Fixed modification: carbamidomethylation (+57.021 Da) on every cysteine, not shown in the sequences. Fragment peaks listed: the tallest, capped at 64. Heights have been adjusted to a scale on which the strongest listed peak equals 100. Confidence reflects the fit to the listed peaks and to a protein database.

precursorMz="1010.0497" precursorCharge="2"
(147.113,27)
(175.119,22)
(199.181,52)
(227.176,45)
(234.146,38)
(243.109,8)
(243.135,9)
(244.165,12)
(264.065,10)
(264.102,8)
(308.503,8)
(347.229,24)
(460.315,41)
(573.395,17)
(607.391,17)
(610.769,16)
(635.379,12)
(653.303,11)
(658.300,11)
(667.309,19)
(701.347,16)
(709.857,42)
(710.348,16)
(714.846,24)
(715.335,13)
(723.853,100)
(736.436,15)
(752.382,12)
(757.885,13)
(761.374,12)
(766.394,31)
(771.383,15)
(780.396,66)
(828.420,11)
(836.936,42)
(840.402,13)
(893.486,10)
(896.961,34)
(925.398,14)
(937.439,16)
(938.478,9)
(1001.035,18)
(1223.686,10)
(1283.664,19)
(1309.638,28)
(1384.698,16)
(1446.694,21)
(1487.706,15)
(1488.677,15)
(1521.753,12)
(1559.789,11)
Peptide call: LILGTHTSDEQNHLLISK - 0.99
Modifications: none
Formula: C88H147N25O29
Calculated mass: 2018.0797 Da
Precursor error: +2.6 ppm
Intensity explained: 70%
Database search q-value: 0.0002
Species: Caenorhabditis elegans
Order taken from the database: L3-T5, S8-D9, E10-N12
Identified fragments: y1 147.113; a2 199.181; b2 227.176; y2 234.146; internal QN 243.109; y3 347.229; y4 460.315; y5 573.395; a6 607.391; b6 635.379; b13-H2O^2 714.846; b13-NH3^2 715.335; b13^2 723.853; b7 736.436; y13-H2O^2 752.382; y13^2 761.374; b14-H2O^2 771.383; b14^2 780.396; b15-NH3^2 828.420; b15^2 836.936; b16^2 893.486; y16^2 896.961; b9 938.478; precursor-H2O^2 1001.035; y11 1283.664; b12 1309.638; y12 1384.698; b13 1446.694; y13 1521.753; b14 1559.789

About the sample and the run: Species listed for the study: Caenorhabditis elegans and Homo sapiens. The enzyme used for digestion was trypsin. Which instrument and fragmentation? Q Exactive HF and HCD.